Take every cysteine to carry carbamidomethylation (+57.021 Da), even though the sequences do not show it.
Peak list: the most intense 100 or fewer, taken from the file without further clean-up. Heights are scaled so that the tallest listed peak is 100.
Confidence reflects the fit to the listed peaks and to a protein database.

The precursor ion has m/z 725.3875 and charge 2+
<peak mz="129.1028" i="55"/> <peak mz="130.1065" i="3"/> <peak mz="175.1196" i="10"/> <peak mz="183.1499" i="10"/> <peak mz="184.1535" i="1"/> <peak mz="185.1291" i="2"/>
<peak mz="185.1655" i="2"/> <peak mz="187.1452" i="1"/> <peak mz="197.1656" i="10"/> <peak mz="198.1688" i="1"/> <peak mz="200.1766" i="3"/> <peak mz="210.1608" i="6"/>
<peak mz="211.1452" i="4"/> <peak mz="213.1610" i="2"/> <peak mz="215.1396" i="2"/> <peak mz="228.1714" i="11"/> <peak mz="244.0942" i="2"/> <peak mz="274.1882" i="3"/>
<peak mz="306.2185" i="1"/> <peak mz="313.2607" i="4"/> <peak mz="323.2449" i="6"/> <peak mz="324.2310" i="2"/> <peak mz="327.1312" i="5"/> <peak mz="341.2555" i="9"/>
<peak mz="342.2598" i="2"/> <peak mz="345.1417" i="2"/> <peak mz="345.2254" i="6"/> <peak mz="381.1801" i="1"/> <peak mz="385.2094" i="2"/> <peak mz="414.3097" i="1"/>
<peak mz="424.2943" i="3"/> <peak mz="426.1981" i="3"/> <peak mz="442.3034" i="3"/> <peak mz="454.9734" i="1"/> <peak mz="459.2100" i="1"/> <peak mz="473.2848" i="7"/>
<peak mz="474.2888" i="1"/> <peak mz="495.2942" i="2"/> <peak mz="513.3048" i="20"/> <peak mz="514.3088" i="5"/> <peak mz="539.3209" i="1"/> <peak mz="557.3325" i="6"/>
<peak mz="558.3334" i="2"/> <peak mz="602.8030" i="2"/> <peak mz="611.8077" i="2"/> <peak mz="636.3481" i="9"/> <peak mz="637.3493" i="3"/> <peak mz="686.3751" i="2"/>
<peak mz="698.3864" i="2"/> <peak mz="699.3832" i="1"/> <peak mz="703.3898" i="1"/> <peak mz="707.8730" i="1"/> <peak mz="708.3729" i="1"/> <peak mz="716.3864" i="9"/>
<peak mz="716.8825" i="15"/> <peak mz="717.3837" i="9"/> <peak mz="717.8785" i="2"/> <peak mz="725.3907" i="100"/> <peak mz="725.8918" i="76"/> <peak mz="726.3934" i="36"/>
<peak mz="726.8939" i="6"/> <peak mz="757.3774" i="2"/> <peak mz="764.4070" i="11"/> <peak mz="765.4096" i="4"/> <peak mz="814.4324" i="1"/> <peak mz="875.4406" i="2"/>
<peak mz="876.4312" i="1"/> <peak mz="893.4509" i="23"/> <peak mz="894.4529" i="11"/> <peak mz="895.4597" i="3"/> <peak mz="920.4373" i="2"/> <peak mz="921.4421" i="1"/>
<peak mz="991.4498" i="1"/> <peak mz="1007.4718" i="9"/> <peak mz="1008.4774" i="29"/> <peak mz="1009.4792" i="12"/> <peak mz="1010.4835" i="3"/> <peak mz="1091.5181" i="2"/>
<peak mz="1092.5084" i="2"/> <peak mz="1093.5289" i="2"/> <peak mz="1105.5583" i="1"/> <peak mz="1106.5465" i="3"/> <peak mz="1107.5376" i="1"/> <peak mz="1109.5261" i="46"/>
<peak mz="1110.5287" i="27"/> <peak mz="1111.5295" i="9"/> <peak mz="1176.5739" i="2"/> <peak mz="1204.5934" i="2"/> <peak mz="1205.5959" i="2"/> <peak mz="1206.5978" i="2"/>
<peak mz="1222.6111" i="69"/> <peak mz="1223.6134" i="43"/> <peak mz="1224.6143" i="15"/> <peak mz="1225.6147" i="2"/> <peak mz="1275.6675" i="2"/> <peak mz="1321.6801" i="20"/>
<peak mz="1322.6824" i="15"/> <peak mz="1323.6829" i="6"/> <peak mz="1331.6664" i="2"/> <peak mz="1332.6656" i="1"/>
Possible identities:
#1 KVLTDEQYQAVR: 0.99
PTMs: none | Formula: C63H104N18O21 | Precursor mass error: -1.3 ppm | Cleavages seen: 11 of 11 | Taxon: Homo sapiens | Order taken from the database: none
Ions assigned: 175.12: y1, 274.19: y2, 345.23: y3, 473.28: y4, 636.35: y5, 764.41: y6, 893.45: y7, 1008.48: y8, 1109.53: y9, 1222.61: y10, 611.81: y10^2+, 1321.68: y11, 228.17: b2, 341.26: b3, 442.30: b4, 557.33: b5, 686.38: b6, 814.43: b7, 1105.56: b9, 1275.67: b11, 875.44: y7-H2O, 876.43: y7-NH3, 991.45: y8-NH3, 1091.52: y9-H2O, 1092.51: y9-NH3, 1204.59: y10-H2O, 602.80: y10-H2O^2+, 210.16: b2-H2O, 211.15: b2-NH3, 323.24: b3-H2O, 324.23: b3-NH3, 424.29: b4-H2O, 539.32: b5-H2O, 200.18: a2, 313.26: a3, 414.31: a4, 716.39: precursor-H2O^2+, 716.88: precursor-NH3^2+, 725.39: precursor^2+, 185.17: VL-CO internal, 187.15: LT-CO internal, 213.16: VL internal, 215.14: LT internal, 459.21: LTDE internal, 342.26: b3 iso1, 474.29: y4 iso1, 558.33: b5 iso1, 637.35: y5 iso1, 717.38: precursor-NH3^2+ iso1, 725.89: precursor^2+ iso1, 726.39: precursor^2+ iso2, 726.89: precursor^2+ iso3, 765.41: y6 iso1, 894.45: y7 iso1, 895.46: y7 iso2, 1009.48: y8 iso1, 1010.48: y8 iso2, 1110.53: y9 iso1, 1111.53: y9 iso2, 1205.60: y10-H2O iso1, 1206.60: y10-H2O iso2, 1223.61: y10 iso1, 1224.61: y10 iso2, 1225.61: y10 iso3, 1322.68: y11 iso1, 1323.68: y11 iso2

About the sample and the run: Species: Homo sapiens. The experiment used HCD for fragmentation.